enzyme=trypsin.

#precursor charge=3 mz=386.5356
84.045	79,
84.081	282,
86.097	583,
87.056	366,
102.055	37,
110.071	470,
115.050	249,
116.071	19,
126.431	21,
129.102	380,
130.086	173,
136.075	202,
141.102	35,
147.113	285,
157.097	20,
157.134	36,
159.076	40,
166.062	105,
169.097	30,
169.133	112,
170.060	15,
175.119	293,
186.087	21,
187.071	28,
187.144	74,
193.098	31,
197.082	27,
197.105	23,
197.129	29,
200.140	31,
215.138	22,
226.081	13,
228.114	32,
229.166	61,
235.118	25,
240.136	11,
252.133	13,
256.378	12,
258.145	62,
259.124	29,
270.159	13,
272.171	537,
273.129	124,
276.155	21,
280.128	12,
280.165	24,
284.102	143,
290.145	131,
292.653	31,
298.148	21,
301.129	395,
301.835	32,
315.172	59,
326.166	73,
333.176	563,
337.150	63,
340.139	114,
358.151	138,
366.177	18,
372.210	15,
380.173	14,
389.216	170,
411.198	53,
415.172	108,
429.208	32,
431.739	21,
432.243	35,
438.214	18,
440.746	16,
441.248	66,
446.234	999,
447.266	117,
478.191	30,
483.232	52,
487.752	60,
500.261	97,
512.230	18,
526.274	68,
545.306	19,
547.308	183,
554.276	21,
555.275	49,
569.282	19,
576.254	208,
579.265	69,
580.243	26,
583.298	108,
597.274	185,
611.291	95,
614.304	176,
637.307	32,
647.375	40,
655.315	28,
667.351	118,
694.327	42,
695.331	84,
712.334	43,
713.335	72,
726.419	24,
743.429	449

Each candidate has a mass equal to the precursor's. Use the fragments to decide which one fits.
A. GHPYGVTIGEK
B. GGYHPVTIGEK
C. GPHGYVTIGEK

Option B: GGYHPVTIGEK.

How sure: very strong, 99%
Ions assigned: imm E-H2O at 84.05; imm K-NH3 at 84.08; imm L/I at 86.10; a2 at 87.06; imm E at 102.06; imm H at 110.07; b2 at 115.05; y1-H2O at 129.10; y1-NH3 at 130.09; imm Y at 136.08; y1 at 147.11; y2-H2O at 258.15; y2 at 276.16; y3 at 333.18; internal-GYH at 358.15; b4 at 415.17; y8-H2O++ at 431.74; y8++ at 440.75; b5 at 512.23; y5 at 547.31; a6 at 583.30; b6 at 611.29; b7-H2O at 694.33; b7 at 712.33; y7 at 743.43